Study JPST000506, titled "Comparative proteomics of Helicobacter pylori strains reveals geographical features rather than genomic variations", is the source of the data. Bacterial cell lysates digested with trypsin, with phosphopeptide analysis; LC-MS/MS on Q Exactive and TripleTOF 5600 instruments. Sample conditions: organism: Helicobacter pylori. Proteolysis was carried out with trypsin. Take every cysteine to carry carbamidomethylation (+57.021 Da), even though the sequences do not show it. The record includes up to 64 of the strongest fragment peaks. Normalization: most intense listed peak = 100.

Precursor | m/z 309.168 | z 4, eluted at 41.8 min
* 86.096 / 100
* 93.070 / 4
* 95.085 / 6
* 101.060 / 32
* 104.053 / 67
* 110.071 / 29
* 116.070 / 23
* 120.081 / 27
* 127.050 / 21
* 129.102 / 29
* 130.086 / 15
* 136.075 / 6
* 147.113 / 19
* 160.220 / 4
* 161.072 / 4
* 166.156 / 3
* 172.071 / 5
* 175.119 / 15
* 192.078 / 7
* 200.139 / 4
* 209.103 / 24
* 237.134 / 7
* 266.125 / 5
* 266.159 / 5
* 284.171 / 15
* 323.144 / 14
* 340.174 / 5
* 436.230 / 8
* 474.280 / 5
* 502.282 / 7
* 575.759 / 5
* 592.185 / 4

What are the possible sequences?
AHGGIMGNIVHK, probability 0.99

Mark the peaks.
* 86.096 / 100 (L/I immonium)
* 93.070 / 4 (unknown)
* 95.085 / 6 (unknown)
* 101.060 / 32 (unknown)
* 104.053 / 67 (M immonium)
* 110.071 / 29 (H immonium)
* 116.070 / 23 (unknown)
* 120.081 / 27 (unknown)
* 127.050 / 21 (unknown)
* 129.102 / 29 (y1-H2O)
* 130.086 / 15 (y1-NH3)
* 136.075 / 6 (unknown)
* 147.113 / 19 (y1)
* 160.220 / 4 (unknown)
* 161.072 / 4 (unknown)
* 166.156 / 3 (unknown)
* 172.071 / 5 (int GN)
* 175.119 / 15 (unknown)
* 192.078 / 7 (unknown)
* 200.139 / 4 (unknown)
* 209.103 / 24 (b2)
* 237.134 / 7 (int VH)
* 266.125 / 5 (b3)
* 266.159 / 5 (y2-H2O)
* 284.171 / 15 (y2)
* 323.144 / 14 (b4)
* 340.174 / 5 (unknown)
* 436.230 / 8 (b5)
* 474.280 / 5 (unknown)
* 502.282 / 7 (unknown)
* 575.759 / 5 (unknown)
* 592.185 / 4 (unknown)

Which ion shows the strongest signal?
m/z 86.096 is due to L/I immonium, that is, the immonium ion of leucine or isoleucine.

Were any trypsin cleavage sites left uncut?
None were missed.